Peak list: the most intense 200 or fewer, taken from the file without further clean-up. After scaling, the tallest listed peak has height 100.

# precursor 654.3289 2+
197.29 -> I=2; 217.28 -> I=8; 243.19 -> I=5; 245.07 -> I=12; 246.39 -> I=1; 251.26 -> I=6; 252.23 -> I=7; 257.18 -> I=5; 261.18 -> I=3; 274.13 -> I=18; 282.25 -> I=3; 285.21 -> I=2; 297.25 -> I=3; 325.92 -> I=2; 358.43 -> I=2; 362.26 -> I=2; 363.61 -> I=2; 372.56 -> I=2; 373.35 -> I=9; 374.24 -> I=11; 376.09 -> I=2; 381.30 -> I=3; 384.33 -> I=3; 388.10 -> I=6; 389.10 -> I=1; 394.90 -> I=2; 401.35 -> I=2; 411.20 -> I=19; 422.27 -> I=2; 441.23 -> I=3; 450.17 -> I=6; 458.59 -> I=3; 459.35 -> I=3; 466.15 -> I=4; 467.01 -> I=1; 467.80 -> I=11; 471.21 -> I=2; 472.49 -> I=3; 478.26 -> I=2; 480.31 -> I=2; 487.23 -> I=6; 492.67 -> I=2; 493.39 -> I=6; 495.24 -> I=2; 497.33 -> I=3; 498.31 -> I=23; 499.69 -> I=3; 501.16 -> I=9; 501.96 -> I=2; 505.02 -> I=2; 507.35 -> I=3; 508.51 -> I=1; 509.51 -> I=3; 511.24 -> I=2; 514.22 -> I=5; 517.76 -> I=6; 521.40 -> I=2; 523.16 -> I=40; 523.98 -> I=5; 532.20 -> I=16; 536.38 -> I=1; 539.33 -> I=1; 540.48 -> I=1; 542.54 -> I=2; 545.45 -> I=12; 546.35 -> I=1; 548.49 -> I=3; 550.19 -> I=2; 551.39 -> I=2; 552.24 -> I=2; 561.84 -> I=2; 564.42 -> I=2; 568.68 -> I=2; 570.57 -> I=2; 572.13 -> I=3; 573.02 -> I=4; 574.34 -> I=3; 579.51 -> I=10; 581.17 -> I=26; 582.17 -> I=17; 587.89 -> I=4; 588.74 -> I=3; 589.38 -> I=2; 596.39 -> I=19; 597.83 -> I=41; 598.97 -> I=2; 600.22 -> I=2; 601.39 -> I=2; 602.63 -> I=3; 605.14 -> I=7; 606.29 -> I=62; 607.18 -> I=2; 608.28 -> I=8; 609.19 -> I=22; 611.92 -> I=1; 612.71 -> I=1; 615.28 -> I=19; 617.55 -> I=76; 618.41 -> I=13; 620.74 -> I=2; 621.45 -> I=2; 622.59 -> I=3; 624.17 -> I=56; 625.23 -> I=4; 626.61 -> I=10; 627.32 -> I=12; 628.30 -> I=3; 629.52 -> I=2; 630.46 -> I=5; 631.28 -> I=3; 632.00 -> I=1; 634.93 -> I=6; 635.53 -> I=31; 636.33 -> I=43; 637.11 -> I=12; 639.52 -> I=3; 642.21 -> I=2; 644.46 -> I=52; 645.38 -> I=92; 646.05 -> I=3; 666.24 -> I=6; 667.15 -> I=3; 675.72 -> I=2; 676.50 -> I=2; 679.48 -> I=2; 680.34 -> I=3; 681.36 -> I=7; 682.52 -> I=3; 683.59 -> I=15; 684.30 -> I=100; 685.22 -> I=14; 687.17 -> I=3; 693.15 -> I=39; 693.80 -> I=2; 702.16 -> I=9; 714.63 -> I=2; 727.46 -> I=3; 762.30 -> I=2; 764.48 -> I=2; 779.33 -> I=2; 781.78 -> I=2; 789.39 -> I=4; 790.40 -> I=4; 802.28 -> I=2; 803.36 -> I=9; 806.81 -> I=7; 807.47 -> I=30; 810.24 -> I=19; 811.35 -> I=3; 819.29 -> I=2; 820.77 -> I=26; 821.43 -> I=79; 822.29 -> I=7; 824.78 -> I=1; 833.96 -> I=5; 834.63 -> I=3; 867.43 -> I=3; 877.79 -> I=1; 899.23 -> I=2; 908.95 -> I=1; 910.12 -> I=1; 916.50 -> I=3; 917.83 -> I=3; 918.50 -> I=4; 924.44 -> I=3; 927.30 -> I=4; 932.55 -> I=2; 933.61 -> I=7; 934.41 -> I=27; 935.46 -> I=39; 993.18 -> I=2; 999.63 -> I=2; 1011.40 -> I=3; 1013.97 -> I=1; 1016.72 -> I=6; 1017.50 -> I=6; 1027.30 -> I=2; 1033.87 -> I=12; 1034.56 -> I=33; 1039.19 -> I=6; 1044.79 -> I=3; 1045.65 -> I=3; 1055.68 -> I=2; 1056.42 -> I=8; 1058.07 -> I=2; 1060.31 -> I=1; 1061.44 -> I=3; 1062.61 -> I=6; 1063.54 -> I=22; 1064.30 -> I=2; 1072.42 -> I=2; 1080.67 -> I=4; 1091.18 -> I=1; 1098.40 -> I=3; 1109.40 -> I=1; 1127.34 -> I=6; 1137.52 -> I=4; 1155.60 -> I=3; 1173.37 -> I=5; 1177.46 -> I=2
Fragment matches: {"252.23": "y2", "381.30": "y3", "606.29": "y5", "807.47": "y7", "935.46": "y8", "1034.56": "y9", "597.83": "y10++", "274.13": "b2", "373.35": "b3", "501.16": "b4", "615.28": "b5", "1056.42": "b9", "789.39": "y7-H2O", "790.40": "y7-NH3", "1017.50": "y9-NH3", "684.30": "b6-H2O", "645.38": "precursor-H2O++", "501.96": "b4 13C", "607.18": "y5 13C", "685.22": "b6-H2O 13C"}
Matches:
1. LC[Carbamidomethyl]VQNSPQEAR[Label:13C(6)]	99%
Monoisotopic mass: 1306.6395 Da
Error: +2.9 ppm
Explained intensity: 29%
Backbone bonds with an ion: 8 of 10
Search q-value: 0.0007
Source protein: Cleavage stimulation factor subunit 2 (Cstf2, Q8BIQ5)
Taxon: Mus musculus
Observed mass: 1306.643 Da

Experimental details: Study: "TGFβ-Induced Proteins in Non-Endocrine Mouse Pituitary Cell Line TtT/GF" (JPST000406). The biological material was derived from Mus musculus. Recorded for this sample: strain: TtT/GF; material: cultured cells; silac mix: vehicle (light) and TGFβ (heavy); fraction: fraction 11. Cleaved with trypsin. The instrument used was LTQ Orbitrap. Fragment masses are of low resolution, good to about 0.5 m/z.